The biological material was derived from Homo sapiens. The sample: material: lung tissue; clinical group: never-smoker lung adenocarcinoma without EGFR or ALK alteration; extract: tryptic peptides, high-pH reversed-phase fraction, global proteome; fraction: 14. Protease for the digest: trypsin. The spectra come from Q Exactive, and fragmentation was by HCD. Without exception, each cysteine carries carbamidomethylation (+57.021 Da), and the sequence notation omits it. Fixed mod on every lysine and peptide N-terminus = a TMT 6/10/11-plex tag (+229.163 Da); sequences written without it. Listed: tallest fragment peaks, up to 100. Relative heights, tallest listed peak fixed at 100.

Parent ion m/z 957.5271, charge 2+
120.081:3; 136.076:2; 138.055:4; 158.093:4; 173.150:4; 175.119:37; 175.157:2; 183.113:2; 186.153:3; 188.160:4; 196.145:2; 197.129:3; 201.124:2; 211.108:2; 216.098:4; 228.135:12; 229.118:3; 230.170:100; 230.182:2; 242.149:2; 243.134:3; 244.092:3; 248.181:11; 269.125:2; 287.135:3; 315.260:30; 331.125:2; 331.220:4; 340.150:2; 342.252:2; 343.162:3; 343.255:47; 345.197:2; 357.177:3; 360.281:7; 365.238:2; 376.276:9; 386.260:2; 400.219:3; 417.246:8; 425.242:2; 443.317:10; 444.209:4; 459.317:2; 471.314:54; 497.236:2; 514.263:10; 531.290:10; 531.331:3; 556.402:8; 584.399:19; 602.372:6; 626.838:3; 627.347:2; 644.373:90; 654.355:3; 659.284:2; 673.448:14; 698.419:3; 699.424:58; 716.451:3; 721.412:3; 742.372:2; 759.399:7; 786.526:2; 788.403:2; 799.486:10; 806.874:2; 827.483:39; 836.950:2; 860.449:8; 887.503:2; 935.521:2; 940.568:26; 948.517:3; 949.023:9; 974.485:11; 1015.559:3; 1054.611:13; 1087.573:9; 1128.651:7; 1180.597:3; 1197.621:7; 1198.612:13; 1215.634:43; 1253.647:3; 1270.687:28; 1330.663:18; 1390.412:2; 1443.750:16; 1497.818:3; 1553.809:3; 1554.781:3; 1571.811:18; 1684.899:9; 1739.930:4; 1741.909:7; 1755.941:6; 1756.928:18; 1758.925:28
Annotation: 175.119 y1 | 417.246 y3 | 531.290 y4 | 644.373 y5 | 759.399 y6 | 860.449 y7 | 974.485 y8 | 1087.573 y9 | 1215.634 y10 | 1330.663 y11 | 1443.750 y12 | 1571.811 y13 | 343.255 b1 | 471.314 b2 | 584.399 b3 | 699.424 b4 | 827.483 b5 | 940.568 b6 | 1054.611 b7 | 1270.687 b9 | 1497.818 b11 | 1739.930 b13 | 158.093 y1-NH3 | 287.135 y2-NH3 | 400.219 y3-NH3 | 514.263 y4-NH3 | 627.347 y5-NH3 | 742.372 y6-NH3 | 1197.621 y10-H2O | 1198.612 y10-NH3 | 1554.781 y13-NH3 | 315.260 a1 | 443.317 a2 | 556.402 a3 | 799.486 a5 | 948.517 prec-H2O 2+ | 949.023 prec-NH3 2+ | 201.124 int(ID-CO) | 216.098 int(NT) | 228.135 int(IN) | 229.118 int(ID) | 242.149 int(QI) | 243.134 int(LE) | 244.092 int(DQ) | 331.125 int(NTD) | 343.162 int(DLN) | 357.177 int(QID) | 444.209 int(INTD) | 230.170 cleaved tag
Assignment: LQIDQINTDLNLER
Chance of being right: 0.99
Monoisotopic mass: 1913.0421 Da; Precursor error: -1.3 ppm; Source protein: Myosin-9 (MYH9, P35579); Residues: 1757-1770; Taxon: Homo sapiens; Precursor neutral mass: 1913.040 Da; Peptide ends: one end was not made by the enzyme; Stretches of unproven order: L12-E13